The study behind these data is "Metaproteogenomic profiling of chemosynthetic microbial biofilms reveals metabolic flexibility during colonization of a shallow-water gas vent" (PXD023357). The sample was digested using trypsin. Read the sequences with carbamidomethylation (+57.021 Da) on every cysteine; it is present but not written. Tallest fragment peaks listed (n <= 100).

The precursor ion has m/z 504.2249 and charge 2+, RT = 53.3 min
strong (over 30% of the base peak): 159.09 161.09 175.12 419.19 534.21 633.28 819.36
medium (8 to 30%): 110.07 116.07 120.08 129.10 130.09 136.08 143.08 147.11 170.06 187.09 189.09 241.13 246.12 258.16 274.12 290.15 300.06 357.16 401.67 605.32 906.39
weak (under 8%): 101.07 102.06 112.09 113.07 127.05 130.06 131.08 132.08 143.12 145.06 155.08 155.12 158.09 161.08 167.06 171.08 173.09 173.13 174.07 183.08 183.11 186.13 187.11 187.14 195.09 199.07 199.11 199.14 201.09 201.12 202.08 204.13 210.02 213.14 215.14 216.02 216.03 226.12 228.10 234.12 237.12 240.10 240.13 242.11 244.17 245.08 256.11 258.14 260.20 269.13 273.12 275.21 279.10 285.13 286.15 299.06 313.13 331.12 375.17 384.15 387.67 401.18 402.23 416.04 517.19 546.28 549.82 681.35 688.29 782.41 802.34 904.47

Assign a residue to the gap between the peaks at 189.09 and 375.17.
Delta = 186.08; match: tryptophan (W) (residue mass 186.08).

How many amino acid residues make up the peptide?
It has 8 residues.

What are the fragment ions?
633.28 y5
159.09 imm(W)
534.21 y4
819.36 y6
175.12 y1
419.19 y3
161.09 a2
290.15 y2
189.09 b2
258.16 internal-WV-CO
357.16 b3-H2O
906.39 y7
246.12 internal-SW-CO
274.12 internal-SW
401.67 y6-NH3(2+)
273.12 y2-NH3
158.09 y1-NH3
401.18 y3-H2O
375.17 b3
171.08 b2-H2O
286.15 internal-WV
802.34 y6-NH3
517.19 y4-NH3
256.11 internal-SW-H2O
245.08 internal-DE
102.06 imm(E)
112.09 imm(R-NH3)

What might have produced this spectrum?
TSWVDEDR
Confidence: high

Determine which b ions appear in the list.
b2 and b3.

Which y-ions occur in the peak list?
y1, y2, y3, y4, y5, y6 and y7.

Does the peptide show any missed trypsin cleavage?
Missed sites: 0.